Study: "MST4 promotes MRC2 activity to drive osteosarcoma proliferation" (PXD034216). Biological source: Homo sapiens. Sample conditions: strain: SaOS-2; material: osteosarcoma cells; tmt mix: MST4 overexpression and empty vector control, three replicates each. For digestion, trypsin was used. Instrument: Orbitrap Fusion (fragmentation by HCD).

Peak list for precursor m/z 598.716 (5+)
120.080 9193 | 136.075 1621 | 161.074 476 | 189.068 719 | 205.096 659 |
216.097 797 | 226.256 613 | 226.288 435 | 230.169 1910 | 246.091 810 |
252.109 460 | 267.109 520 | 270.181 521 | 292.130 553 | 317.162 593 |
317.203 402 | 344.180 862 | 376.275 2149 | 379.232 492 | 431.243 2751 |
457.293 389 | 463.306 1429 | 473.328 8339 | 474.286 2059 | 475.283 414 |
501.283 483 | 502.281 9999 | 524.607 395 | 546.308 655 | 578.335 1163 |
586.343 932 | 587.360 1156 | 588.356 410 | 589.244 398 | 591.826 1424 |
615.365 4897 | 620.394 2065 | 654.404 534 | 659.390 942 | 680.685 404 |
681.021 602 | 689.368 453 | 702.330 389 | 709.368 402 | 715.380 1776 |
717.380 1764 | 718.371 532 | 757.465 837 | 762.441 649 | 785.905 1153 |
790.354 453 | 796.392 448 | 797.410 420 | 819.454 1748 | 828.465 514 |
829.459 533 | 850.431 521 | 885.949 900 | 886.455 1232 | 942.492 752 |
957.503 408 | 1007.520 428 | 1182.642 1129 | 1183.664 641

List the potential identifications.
{"(tmt)-SNAIFGMGVLAEHGGHPAQEHFPK(tmt)": "99%"}

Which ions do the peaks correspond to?
imm F = 120.08, int(GM-CO) = 161.07, int(GM) = 189.07, int(FG) = 205.10, whole tag = 230.17, int(GMG) = 246.09, int(HGG) = 252.11, int(EH) = 267.11, int(GVL) = 270.18, b1 = 317.20, y1 = 376.28, y4^2 = 379.23, b2 = 431.24, y2 = 473.33, a3 = 474.29, b3 = 502.28, y8^2 = 591.83, b4 = 615.37, y3 = 620.39, y17^3 = 680.69, y17^3 iso1 = 681.02, y11^2 = 717.38, y4 = 757.47, b5 = 762.44, y12^2 = 785.91, b6 = 819.45, y13^2 = 850.43, y14^2 = 885.95, y14^2 iso1 = 886.46, y15^2 = 942.49, b8 = 1007.52, y8 = 1182.64

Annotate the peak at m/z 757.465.
Peak m/z 757.465 -> y4: the last 4 residues (HFPK), charge 1+.

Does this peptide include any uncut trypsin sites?
No site was missed.

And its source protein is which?
Importin-4 (IPO4, Q8TEX9), residues 917 to 940.

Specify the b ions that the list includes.
b1, b2, b3, b4, b5, b6 and b8.